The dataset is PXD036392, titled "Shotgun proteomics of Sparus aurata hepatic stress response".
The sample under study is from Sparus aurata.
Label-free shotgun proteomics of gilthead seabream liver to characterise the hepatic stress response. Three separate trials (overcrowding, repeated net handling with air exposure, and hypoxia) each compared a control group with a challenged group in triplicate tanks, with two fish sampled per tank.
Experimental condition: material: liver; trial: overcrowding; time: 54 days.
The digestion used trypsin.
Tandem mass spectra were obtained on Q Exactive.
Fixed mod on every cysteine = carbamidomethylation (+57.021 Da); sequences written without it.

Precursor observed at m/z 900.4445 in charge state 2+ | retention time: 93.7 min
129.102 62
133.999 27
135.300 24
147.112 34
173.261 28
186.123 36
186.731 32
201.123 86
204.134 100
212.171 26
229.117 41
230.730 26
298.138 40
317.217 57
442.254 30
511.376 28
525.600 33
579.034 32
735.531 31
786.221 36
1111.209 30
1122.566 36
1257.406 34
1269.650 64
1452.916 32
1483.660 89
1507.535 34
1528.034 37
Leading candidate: DLSSQFYLREEDLGK [probable, 90%]
Calculated mass: 1798.8737 Da
Precursor error: +0.4 ppm
Matched intensity: 55%
Bonds covered: 6 of 14
From protein: E1 ubiquitin-activating enzyme (uba1, A0A671UQN0)
Position in protein: 144-158
Species: Sparus aurata
Measured neutral mass: 1798.874 Da
Order not fixed by the main ion series: D1-L2, S3-Q5, Y7-D12
Annotated peaks:
| m/z | ion |
|---|---|
| 129.102 | y_1-H2O |
| 147.112 | y_1 |
| 186.123 | y_2-H2O |
| 201.123 | a_2 |
| 204.134 | y_2 |
| 229.117 | b_2 |
| 298.138 | b_3-H2O |
| 317.217 | y_3 |
| 1122.566 | y_9 |
| 1269.650 | y_10 |
| 1483.660 | b_12 |